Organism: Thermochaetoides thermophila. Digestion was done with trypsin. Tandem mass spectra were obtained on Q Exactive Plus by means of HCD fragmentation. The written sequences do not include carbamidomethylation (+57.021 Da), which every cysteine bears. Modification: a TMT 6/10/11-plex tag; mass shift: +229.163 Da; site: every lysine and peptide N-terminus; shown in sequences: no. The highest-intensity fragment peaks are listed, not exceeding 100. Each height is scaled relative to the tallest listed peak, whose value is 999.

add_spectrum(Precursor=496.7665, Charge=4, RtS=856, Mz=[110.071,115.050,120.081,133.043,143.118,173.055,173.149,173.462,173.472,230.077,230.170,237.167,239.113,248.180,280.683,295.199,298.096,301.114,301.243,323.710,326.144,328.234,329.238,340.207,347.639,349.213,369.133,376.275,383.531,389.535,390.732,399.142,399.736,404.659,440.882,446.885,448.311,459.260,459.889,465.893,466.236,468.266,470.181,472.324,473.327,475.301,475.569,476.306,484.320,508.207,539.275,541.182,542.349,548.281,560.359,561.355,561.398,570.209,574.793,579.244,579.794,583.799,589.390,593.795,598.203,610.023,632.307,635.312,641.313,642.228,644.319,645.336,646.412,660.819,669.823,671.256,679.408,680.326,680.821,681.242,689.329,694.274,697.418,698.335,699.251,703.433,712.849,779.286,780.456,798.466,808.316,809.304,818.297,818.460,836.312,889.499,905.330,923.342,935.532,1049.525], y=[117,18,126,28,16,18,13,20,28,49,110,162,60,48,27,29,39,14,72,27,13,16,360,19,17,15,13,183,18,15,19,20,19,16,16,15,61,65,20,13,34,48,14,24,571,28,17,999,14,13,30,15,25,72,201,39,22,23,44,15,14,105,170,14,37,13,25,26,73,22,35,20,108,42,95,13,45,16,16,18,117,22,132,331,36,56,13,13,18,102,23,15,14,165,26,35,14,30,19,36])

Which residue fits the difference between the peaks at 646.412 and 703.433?
The observed gap, 57.021, agrees with the residue mass of glycine (G), 57.021.

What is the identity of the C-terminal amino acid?
K = lysine.

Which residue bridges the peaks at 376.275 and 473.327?
The spacing comes out at 97.052. That corresponds to proline (P), residue mass 97.053.

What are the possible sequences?
1. VFLGGDACHTHSPK (high)

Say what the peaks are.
{"b2": 476.306, "y2": 473.327, "b1": 329.238, "y11(2+)": 698.335, "y3": 560.359, "y1": 376.275, "b3": 589.390, "b6": 818.460, "y2(2+)": 237.167, "y4": 697.418, "imm(F)": 120.081, "y11-18(2+)": 689.329, "imm(H)": 110.071, "whole tag": 230.170, "b4": 646.412, "y8(2+)": 583.799, "y5": 798.466, "y10(2+)": 669.823, "y9(2+)": 641.313, "y7(2+)": 548.281, "a1": 301.243, "y6-18(2+)": 459.260, "a2": 448.311, "int. HT": 239.113, "b5": 703.433, "int. GGD": 230.077, "y6(2+)": 468.266, "y4-18": 679.408, "y8-18(2+)": 574.793, "y10-18(2+)": 660.819, "int. CH": 298.096, "b8": 1049.525, "b7": 889.499, "b10(2+)": 644.319, "y7-18(2+)": 539.275, "imm(C(cam))": 133.043, "y3(2+)": 280.683, "b10-18(2+)": 635.312, "y3-18": 542.349, "y9-18(2+)": 632.307, "a3": 561.398, "int. CHT": 399.142, "y6": 935.532, "y5(2+)": 399.736, "y5-18(2+)": 390.732, "y4-18(2+)": 340.207, "int. GG": 115.050, "y5-18": 780.456, "int. GD": 173.055, "b11(3+)": 475.569, "y8(3+)": 389.535, "y4(2+)": 349.213, "y10(3+)": 446.885, "int. ACHT": 470.181, "b9(2+)": 593.795, "int. GGDA": 301.114, "y11(3+)": 465.893, "b11(2+)": 712.849, "int. THS": 326.144, "int. ACH": 369.133}

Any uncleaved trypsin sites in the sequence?
No missed sites.

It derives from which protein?
Phenol 2-monooxygenase-like protein (CTHT_0016100, G0S261, Chaetomium thermophilum), residues 315 to 328.